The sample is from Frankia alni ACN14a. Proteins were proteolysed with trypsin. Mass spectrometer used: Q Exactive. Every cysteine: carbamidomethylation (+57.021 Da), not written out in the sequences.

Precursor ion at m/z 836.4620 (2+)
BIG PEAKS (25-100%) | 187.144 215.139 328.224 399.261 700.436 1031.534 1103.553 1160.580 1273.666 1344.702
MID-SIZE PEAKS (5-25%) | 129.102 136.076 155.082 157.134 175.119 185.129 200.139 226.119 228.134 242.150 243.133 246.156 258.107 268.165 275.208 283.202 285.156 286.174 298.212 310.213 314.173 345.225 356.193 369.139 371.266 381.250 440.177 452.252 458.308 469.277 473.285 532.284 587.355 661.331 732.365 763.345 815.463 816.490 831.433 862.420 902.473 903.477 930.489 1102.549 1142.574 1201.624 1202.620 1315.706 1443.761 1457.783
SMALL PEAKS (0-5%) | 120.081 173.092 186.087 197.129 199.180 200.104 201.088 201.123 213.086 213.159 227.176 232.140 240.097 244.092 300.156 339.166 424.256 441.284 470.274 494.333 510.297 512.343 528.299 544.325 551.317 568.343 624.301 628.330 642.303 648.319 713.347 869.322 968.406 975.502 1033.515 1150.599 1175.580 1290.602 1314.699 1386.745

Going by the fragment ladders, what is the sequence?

The neutral mass of the precursor (m/z 836.4620, 2+) is 1670.909 Da.

y fragments, read from the C-terminus, starting with one water and one proton (19.018):
y1 175.119: +156.101 = R
y2 246.156: +71.037 = A
y3 345.225: +99.069 = V
y4 458.308: +113.083 = L/I
y5 587.355: +129.047 = E
y6 700.436: +113.081 = L/I
y7 815.463: +115.027 = D
y8 930.489: +115.026 = D
y9 1031.534: +101.045 = T
y10 1160.580: +129.046 = E
y11 1273.666: +113.086 = L/I
y12 1344.702: +71.036 = A
y13 1457.783: +113.081 = L/I
From the last y ion up to MH+: 214.13 = a gap, perhaps L/I + T

Stepping through the b ions from the N-terminus, beginning from a proton (1.007):
b2 215.139: +214.132 = a gap, perhaps L/I + T
b3 328.224: +113.085 = L/I
b4 399.261: +71.037 = A
b5 512.343: +113.082 = L/I

These steps get as far as {214.132}LALETDDLELVAR, leaving the gaps open. L is written for L/I.

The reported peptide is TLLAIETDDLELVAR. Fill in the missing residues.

214.132 = TL (calculated 214.132)
Peptide mass: 1670.909 Da (calculated).

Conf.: near certain, 99%
Peak assignments:
internal LA-CO: 157.13
y1+: 175.12
internal LA: 185.13
a2+: 187.14
b2-H2O+: 197.13
internal LL-CO: 199.18
internal LV: 213.16
b2+: 215.14
internal LL: 227.18
internal IE: 243.13
y2+: 246.16
internal LLA: 298.21
b3-H2O+: 310.21
internal AIE: 314.17
b3+: 328.22
y3+: 345.23
a4+: 371.27
b4-H2O+: 381.25
b4+: 399.26
y4-NH3+: 441.28
y4+: 458.31
b5-H2O+: 494.33
b5+: 512.34
y5+: 587.36
y11-H2O++: 628.33
y6+: 700.44
y7+: 815.46
y8+: 930.49
y9+: 1031.53
y10-H2O+: 1142.57
y10+: 1160.58
y11+: 1273.67
y12+: 1344.70
y13+: 1457.78